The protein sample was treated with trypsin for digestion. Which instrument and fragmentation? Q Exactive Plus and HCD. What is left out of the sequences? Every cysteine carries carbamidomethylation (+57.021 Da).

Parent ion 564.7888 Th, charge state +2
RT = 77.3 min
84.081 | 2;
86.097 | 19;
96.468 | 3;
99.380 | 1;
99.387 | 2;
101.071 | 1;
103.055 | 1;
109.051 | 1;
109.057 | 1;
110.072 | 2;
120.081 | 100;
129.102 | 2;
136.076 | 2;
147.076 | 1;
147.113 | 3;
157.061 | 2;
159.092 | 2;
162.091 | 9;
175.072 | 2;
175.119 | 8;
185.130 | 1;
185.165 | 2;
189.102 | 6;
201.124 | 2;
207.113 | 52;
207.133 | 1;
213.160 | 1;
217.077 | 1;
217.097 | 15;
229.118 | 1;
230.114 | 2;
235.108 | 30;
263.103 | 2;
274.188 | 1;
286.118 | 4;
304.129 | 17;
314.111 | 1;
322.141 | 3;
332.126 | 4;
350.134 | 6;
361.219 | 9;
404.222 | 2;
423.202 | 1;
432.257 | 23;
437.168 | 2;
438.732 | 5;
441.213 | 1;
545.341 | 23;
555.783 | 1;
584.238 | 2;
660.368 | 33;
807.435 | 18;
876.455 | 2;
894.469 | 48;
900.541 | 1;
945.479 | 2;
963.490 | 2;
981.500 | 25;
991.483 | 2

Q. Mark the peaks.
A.
* 175.119 = y(1)
* 274.188 = y(2)
* 361.219 = y(3)
* 432.257 = y(4)
* 545.341 = y(5)
* 660.368 = y(6)
* 807.435 = y(7)
* 404.222 = y(7)^2
* 894.469 = y(8)
* 981.500 = y(9)
* 235.108 = b(2)
* 322.141 = b(3)
* 584.238 = b(5)
* 876.455 = y(8)-H2O
* 438.732 = y(8)-H2O^2
* 963.490 = y(9)-H2O
* 217.097 = b(2)-H2O
* 304.129 = b(3)-H2O
* 207.113 = a(2)
* 555.783 = prec-H2O^2
* 147.076 = int. SS-CO
* 157.061 = int. SS-H2O
* 175.072 = int. SS
* 185.130 = int. IA
* 201.124 = int. DI-CO
* 229.118 = int. DI
* 263.103 = int. FD
* 332.126 = int. SFD-H2O
* 350.134 = int. SFD
* 437.168 = int. SSFD
* 86.097 = imm. L/I
* 120.081 = imm. F

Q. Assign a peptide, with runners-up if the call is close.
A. FSSFDIASVR
Reliability: secure, 99%

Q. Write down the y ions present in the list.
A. y1, y2, y3, y4, y5, y6, y7, y8 and y9.